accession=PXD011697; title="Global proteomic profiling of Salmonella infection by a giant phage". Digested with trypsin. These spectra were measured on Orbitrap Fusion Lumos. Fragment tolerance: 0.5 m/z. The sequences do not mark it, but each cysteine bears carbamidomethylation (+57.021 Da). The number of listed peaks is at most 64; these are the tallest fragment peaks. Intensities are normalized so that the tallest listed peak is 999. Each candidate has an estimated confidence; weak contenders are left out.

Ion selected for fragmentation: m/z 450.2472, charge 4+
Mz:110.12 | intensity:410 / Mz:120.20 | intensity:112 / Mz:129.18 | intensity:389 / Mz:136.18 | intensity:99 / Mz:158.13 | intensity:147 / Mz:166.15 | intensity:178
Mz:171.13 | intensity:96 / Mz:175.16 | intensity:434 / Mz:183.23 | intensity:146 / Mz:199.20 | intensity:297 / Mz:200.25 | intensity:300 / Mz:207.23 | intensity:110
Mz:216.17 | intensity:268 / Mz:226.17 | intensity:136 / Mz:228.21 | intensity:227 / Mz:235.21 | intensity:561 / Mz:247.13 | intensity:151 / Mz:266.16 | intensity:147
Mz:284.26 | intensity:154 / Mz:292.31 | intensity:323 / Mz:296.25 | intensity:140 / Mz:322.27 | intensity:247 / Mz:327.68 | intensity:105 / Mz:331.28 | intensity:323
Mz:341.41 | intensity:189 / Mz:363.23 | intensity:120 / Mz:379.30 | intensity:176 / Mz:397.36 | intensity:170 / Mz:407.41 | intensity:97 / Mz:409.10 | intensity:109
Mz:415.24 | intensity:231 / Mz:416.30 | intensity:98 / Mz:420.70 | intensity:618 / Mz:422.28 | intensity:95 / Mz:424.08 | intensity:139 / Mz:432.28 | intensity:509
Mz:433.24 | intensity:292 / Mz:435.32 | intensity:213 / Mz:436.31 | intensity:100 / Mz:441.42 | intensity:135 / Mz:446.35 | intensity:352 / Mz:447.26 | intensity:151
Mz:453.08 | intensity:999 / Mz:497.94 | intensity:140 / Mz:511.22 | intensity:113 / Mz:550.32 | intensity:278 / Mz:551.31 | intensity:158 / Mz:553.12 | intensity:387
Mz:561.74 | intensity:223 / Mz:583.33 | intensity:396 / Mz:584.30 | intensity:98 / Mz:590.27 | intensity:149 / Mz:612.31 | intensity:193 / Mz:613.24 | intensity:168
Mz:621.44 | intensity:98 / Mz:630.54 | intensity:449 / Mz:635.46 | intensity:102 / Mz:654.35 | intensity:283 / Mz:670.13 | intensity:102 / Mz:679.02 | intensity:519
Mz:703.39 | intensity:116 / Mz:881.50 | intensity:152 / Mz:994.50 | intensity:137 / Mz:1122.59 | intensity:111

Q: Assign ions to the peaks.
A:
  175.16 y1 +R
  331.28 y3 +VG
  166.15 y3 2+
  446.35 y4 +D
  583.33 y5 +H
  292.31 y5 2+
  654.35 y6 +A
  327.68 y6 2+
  881.50 y8 +NI
  441.42 y8 2+
  994.50 y9 +L
  497.94 y9 2+
  1122.59 y10 +Q
  561.74 y10 2+
  630.54 y11 2+ +H
  420.70 y11 3+
  679.02 y12 2+ +P
  453.08 y12 3+
  216.17 b2 +TN
  158.13 y1-NH3
  110.12 imm H
  584.30 y5 M+1

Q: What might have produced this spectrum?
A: TNLIPHQLNIAHDVGR (firm)